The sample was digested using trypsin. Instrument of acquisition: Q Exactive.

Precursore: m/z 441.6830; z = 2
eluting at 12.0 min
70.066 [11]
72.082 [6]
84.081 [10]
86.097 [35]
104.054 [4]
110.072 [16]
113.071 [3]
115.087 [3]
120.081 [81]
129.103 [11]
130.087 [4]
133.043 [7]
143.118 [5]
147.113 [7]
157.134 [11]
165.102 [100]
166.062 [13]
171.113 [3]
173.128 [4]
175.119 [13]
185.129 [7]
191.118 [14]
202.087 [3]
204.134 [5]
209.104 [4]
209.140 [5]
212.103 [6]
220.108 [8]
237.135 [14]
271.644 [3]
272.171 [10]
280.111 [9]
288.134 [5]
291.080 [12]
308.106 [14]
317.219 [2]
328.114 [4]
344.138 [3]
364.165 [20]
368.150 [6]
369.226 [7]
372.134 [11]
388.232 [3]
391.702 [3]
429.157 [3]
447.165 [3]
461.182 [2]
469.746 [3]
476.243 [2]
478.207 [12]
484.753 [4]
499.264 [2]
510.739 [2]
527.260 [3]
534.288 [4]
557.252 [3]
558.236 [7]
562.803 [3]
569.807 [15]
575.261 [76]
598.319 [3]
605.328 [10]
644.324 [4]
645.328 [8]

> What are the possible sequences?
FC[+57.0215]PNC[+57.0215]GK
Reliability: confident, 99%

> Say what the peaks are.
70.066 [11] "imm. P"
72.082 [6] "n/a"
84.081 [10] "imm. K-17"
86.097 [35] "n/a"
104.054 [4] "n/a"
110.072 [16] "n/a"
113.071 [3] "n/a"
115.087 [3] "n/a"
120.081 [81] "imm. F"
129.103 [11] "y1-18"
130.087 [4] "y1-17"
133.043 [7] "imm. C(cam)"
143.118 [5] "n/a"
147.113 [7] "y1"
157.134 [11] "n/a"
165.102 [100] "n/a"
166.062 [13] "n/a"
171.113 [3] "n/a"
173.128 [4] "n/a"
175.119 [13] "n/a"
185.129 [7] "n/a"
191.118 [14] "n/a"
202.087 [3] "n/a"
204.134 [5] "y2"
209.104 [4] "n/a"
209.140 [5] "n/a"
212.103 [6] "n/a"
220.108 [8] "n/a"
237.135 [14] "n/a"
271.644 [3] "n/a"
272.171 [10] "n/a"
280.111 [9] "a2"
288.134 [5] "y5^2"
291.080 [12] "n/a"
308.106 [14] "b2"
317.219 [2] "n/a"
328.114 [4] "n/a"
344.138 [3] "n/a"
364.165 [20] "y3"
368.150 [6] "y6^2"
369.226 [7] "n/a"
372.134 [11] "int. C[+57.0215]PN"
388.232 [3] "n/a"
391.702 [3] "n/a"
429.157 [3] "int. PNC[+57.0215]G"
447.165 [3] "n/a"
461.182 [2] "y4-17"
469.746 [3] "n/a"
476.243 [2] "n/a"
478.207 [12] "y4"
484.753 [4] "n/a"
499.264 [2] "n/a"
510.739 [2] "n/a"
527.260 [3] "n/a"
534.288 [4] "n/a"
557.252 [3] "n/a"
558.236 [7] "y5-17"
562.803 [3] "n/a"
569.807 [15] "n/a"
575.261 [76] "y5"
598.319 [3] "n/a"
605.328 [10] "n/a"
644.324 [4] "n/a"
645.328 [8] "n/a"

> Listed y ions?
y1, y2, y3, y4, y5 and y6.

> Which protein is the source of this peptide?
Large ribosomal subunit protein bL33 (rpmG, Q0RRU1), residues 40 to 46.

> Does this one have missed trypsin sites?
Zero missed sites.

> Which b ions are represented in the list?
b2.